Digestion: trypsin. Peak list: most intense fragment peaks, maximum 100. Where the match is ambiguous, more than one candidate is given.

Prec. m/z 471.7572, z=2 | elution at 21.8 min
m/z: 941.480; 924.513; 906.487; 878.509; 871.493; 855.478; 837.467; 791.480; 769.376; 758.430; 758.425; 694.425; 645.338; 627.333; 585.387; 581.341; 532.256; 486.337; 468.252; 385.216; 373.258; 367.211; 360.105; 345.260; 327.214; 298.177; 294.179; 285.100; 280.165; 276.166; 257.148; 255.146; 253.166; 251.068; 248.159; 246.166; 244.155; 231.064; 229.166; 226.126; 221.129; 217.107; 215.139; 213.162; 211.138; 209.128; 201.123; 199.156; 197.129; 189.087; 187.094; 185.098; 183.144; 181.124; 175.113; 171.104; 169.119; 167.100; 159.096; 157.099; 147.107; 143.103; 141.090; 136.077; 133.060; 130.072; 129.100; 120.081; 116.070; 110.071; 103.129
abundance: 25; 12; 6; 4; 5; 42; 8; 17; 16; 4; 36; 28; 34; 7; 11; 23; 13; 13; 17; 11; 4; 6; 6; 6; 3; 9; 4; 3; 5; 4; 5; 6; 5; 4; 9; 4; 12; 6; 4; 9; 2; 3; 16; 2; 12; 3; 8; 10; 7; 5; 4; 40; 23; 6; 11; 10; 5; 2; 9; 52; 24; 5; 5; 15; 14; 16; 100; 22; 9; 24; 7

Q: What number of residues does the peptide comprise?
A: 8 residues in total.

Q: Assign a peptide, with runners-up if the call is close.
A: SPLLM(ox)HTK [99%]

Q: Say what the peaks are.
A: a2 at 157.099 | y7 at 855.478 | y6 at 758.425 | y5 at 645.338 | y6-CH4SO at 694.425 | imm H at 110.071 | y5-CH4SO at 581.341 | y7-CH4SO at 791.480 | y4 at 532.256 | y3 at 385.216 | y2 at 248.159 | b3 at 298.177 | y7-H2O at 837.467 | y5-H2O at 627.333 | y3-H2O at 367.211 | b3-H2O at 280.165

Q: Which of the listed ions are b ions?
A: b3.

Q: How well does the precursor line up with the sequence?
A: Expected m/z 471.7575; deviation -0.6 ppm.

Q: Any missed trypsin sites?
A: Count: 0.

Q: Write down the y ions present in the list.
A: y2, y3, y4, y5, y6 and y7.